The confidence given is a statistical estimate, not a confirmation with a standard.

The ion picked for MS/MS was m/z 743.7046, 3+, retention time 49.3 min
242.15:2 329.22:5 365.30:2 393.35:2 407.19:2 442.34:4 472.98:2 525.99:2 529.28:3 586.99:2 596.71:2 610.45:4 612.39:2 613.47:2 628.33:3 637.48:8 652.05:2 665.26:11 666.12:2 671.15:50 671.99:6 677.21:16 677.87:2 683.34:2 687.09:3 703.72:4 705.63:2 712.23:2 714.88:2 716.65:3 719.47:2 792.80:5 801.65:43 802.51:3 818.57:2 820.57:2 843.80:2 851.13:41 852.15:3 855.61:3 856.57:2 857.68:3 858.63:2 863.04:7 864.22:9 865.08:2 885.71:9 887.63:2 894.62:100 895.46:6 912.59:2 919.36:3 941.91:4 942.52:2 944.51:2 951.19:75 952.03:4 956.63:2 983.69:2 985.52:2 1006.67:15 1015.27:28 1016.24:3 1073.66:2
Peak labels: y10 at 1073.66 | y12++ at 637.48 | y13++ at 687.09 | y15++ at 801.65 | y16++ at 851.13 | y17++ at 894.62 | y18++ at 951.19 | y19++ at 1015.27 | y19+++ at 677.21 | b3 at 329.22 | b4 at 442.34 | y17-H2O++ at 885.71 | b6-H2O at 610.45 | b17-H2O++ at 864.22
Matches:
1. SLQLSVDNVTVEGQM(ox)AGAHTR (prob. 99%)
Monoisotopic mass: 2228.0855 Da | Mass error: +2.9 ppm | Explained intensity: 63% | Bonds covered: 8 of 20 | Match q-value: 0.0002

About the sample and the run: Species in the dataset: Mus musculus and Rattus norvegicus. Sample details: material: brain membrane fraction; treatment: affinity purification with anti-NRX1-3; method: Orbitrap Elite, CID top10. The enzyme used for digestion was trypsin. The peptide ions were fragmented by CID. Expect fragment mass errors of up to 0.5 m/z.